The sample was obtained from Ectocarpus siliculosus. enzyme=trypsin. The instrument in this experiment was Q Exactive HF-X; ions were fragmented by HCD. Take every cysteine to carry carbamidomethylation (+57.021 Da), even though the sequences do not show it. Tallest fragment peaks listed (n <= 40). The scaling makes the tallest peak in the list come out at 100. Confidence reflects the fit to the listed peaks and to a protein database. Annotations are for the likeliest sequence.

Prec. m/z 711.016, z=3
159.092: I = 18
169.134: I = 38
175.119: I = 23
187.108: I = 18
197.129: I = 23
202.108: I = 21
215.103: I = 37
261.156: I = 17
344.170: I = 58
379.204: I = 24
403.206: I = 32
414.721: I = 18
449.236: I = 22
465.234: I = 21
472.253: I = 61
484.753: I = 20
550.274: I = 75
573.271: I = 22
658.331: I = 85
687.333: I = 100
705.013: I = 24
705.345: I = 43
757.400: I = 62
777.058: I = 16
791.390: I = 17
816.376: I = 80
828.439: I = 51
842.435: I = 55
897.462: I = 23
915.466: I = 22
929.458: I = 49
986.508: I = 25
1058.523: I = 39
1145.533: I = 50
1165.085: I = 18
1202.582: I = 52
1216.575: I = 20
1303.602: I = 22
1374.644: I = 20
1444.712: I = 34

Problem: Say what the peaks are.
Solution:
175.119,y(1)+ +R
403.206,y(3)+ +NN
202.108,y(3)++
550.274,y(4)+ +F
687.333,y(5)+ +H
344.170,y(5)++
816.376,y(6)+ +E
929.458,y(7)+ +L
465.234,y(7)++
1145.533,y(9)+ +SE
573.271,y(9)++
1216.575,y(10)+ +A
1303.602,y(11)+ +S
1374.644,y(12)+ +A
472.253,b(4)+
658.331,b(5)+ +W
757.400,b(6)+ +V
379.204,b(6)++
828.439,b(7)+ +A
414.721,b(7)++
915.466,b(8)+ +S
986.508,b(9)+ +A
1202.582,b(11)+ +SE
1444.712,b(13)+ +LE
791.390,b(14)++ +H
897.462,b(8)-H2O+
449.236,b(8)-H2O++
484.753,b(9)-H2O++
705.013,prec-H2O+++
705.345,prec-NH3+++
159.092,immonium W

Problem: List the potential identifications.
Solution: {"RSLDWVASASELEHFNNR": "99%"}

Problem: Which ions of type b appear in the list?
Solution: b4, b5, b6, b7, b8, b9, b11, b13 and b14.

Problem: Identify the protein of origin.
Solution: Uncharacterized protein (Esi_0012_0182, D8LDM2), residues 264 to 281.

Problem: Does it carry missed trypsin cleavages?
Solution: 1; cleavage was missed after R1.